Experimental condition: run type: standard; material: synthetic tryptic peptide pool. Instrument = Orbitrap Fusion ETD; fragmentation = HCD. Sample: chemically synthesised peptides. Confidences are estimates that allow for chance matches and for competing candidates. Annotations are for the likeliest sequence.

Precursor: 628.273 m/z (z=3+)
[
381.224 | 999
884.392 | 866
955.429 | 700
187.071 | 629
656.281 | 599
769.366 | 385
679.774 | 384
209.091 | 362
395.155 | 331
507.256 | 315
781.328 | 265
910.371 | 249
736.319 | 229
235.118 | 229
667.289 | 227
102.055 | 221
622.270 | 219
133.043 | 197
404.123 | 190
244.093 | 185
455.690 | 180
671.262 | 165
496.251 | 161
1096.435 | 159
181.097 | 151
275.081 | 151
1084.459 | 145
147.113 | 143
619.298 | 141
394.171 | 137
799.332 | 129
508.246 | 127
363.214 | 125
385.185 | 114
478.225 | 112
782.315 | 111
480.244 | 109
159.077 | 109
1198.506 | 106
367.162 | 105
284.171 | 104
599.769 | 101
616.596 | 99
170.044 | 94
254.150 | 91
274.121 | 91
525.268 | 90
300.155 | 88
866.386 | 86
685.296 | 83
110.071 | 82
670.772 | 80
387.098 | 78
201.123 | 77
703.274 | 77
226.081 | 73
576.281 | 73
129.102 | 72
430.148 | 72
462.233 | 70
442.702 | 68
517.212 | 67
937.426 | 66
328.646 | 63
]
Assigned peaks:
147.113	y1
284.171	y2
381.224	y3
496.251	y4
656.281	y5
328.646	y5++
769.366	y6
385.185	y6++
884.392	y7
442.702	y7++
955.429	y8
478.225	y8++
1084.459	y9
1198.506	y10
599.769	y10++
679.774	y11++
736.319	y12++
525.268	b5
685.296	b6
799.332	b7
129.102	y1-H2O
363.214	y3-H2O
866.386	y7-H2O
937.426	y8-H2O
670.772	y11-H2O++
671.262	y11-NH3++
209.091	b2-NH3
394.171	b4-H2O
395.155	b4-NH3
507.256	b5-H2O
508.246	b5-NH3
667.289	b6-H2O
781.328	b7-H2O
782.315	b7-NH3
910.371	b8-H2O
1096.435	b10-H2O
622.270	precursor-H2O+++
159.077	GE-CO internal
187.071	GE internal
226.081	NE-H2O internal
235.118	PH internal
244.093	NE internal
274.121	IC[+57.0215] internal
275.081	C[+57.0215]N internal
300.155	GEI internal
404.123	C[+57.0215]NE internal
517.212	EIC[+57.0215]N internal
102.055	E immonium
110.071	H immonium
133.043	C(cam) immonium
Potential peptides:
- QPGEIC[+57.0215]NEADLC[+57.0215]DPHK, probability 0.99
PTMs: carbamidomethylation on C6 and carbamidomethylation on C12
Calculated mass: 1881.7985 Da
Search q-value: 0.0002